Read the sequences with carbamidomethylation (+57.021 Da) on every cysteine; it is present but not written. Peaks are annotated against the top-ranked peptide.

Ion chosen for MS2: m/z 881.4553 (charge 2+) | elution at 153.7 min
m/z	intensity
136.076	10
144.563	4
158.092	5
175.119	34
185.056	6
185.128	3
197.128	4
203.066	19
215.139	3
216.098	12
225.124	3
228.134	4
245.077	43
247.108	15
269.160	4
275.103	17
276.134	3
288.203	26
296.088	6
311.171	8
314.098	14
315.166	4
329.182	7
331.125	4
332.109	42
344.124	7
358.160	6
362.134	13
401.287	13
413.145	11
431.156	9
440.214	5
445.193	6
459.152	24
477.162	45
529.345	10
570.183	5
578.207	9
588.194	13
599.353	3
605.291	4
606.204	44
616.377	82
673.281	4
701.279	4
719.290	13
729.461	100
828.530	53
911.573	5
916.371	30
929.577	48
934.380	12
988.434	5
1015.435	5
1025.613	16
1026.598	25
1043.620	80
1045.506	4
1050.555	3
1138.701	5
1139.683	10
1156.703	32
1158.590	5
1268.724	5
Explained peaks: 729.46 (y6), 616.38 (y5), 1043.62 (y9), 828.53 (y7), 929.58 (y8), 477.16 (b4), 606.20 (b5), 245.08 (internal DE), 332.11 (internal SDE), 175.12 (y1), 1156.70 (y10), 916.37 (b8-H2O), 288.20 (y2), 1026.60 (y9-NH3), 459.15 (b4-H2O), 203.07 (internal SD), 275.10 (b2), 1025.61 (y9-H2O), 247.11 (a2), 314.10 (internal SDE-H2O), 719.29 (b6), 401.29 (y3), 362.13 (b3), 588.19 (b5-H2O), 216.10 (internal NT), 934.38 (b8), 1139.68 (y10-NH3), 529.35 (y4), 136.08 (imm. Y), 578.21 (a5), 311.17 (internal LNT-H2O), 329.18 (internal LNT), 344.12 (b3-H2O), 358.16 (internal DEL), 445.19 (internal SDEL), 185.06 (internal SD-H2O), 1015.44 (b9-H2O), 911.57 (y8-H2O), 1138.70 (y10-H2O), 158.09 (y1-NH3), 1268.72 (y11-NH3), 701.28 (b6-H2O), 315.17 (internal NTV), 228.13 (internal LN), 599.35 (y5-NH3)
Ranking:
1. [-17.0265]-QYSDELNTVISQLLR [high]
PTMs: cyclisation to pyroglutamate on the N-terminus | Molecular formula: C77H124N20O27 | Precursor error: +0.9 ppm | Intensity explained: 92% | Backbone bonds with an ion: 13 of 14 | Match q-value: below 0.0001 | Neutral mass: 1760.896 Da

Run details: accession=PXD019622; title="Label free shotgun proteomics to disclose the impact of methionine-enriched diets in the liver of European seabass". The sample was taken from Dicentrarchus labrax. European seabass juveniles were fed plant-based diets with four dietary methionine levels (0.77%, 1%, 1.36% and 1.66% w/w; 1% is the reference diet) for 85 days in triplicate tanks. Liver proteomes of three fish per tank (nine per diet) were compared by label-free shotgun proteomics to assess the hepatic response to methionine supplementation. Sample details: material: liver; time: 85 days of feeding. Enzyme: trypsin. Mass spectrometer: Q Exactive.